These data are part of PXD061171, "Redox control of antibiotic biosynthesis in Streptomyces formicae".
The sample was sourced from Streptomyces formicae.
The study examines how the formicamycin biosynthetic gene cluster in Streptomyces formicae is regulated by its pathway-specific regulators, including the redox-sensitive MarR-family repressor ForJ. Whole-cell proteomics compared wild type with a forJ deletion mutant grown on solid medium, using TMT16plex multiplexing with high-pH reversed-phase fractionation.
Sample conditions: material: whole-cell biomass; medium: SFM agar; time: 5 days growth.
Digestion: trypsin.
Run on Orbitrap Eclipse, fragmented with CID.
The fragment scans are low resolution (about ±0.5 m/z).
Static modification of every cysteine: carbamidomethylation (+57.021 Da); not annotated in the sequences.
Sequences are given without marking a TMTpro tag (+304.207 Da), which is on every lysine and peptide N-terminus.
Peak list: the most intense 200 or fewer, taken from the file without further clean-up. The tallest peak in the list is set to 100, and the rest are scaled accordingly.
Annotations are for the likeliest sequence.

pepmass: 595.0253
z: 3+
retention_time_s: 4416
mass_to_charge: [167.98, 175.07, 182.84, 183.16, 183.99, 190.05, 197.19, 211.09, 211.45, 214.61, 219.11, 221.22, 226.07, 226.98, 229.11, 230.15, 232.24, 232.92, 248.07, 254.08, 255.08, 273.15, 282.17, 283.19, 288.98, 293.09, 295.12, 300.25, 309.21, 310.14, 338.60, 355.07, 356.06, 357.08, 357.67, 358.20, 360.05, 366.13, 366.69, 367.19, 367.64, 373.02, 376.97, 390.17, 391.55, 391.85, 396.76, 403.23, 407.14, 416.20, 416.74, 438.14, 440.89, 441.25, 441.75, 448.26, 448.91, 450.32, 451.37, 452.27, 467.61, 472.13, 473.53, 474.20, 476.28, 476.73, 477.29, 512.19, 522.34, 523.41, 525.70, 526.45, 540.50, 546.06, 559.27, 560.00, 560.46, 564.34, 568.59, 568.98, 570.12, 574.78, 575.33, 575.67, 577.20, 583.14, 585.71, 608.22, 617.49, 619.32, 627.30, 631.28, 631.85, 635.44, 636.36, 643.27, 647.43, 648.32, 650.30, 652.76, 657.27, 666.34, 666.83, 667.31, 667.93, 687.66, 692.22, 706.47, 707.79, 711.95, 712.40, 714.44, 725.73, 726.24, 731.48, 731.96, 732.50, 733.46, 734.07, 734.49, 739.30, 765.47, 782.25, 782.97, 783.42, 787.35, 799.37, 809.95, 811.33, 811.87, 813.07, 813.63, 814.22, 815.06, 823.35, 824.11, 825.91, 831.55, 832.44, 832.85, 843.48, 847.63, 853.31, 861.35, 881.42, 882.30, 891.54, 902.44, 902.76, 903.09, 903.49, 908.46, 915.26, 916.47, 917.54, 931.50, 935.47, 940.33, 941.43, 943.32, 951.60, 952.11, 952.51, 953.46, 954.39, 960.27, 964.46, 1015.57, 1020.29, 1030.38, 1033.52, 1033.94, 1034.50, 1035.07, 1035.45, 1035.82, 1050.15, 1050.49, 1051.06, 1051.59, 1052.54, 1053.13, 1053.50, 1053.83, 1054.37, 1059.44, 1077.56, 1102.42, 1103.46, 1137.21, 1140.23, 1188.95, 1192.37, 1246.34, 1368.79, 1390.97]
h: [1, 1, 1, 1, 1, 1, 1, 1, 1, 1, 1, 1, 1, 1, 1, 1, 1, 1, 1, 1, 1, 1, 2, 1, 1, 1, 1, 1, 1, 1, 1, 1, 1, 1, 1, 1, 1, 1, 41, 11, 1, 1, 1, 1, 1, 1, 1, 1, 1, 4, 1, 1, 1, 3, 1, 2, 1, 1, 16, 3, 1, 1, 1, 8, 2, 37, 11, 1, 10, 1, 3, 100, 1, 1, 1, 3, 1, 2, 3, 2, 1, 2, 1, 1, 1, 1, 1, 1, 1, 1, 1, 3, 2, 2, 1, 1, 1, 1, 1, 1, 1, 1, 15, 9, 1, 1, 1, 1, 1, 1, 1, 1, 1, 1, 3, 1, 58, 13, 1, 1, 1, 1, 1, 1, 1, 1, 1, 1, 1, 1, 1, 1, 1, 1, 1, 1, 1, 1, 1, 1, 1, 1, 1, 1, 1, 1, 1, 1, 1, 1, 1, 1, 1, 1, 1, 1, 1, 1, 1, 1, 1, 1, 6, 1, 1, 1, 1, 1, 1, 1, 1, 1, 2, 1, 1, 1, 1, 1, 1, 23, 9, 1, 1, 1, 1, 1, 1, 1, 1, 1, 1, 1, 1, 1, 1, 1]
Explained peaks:
451.37: y1
522.34: y2
635.44: y3
732.50: y4
366.69: y4 2+
416.20: y5 2+
441.25: b6 2+
952.51: b7
476.73: b7 2+
1051.59: b8
526.45: b8 2+
574.78: b9 2+
631.28: b10 2+
666.83: b11 2+
452.27: y1 M+1
523.41: y2 M+1
636.36: y3 M+1
733.46: y4 M+1
953.46: b7 M+1
1052.54: b8 M+1
Shortlist:
  YAGDAVAVPLAK - 99%
PTMs: only the fixed ones
Chemical formula: C70[13C]14H137N15[15N]4O22
Calculated mass: 1782.0537 Da
Backbone bonds with an ion: 6 of 11
From protein: DNA repair protein RecN (KY5_1680c, A0A291Q588)
Location: 154-165
Neutral mass: 1782.054 Da
Order taken from the database: Y1-V6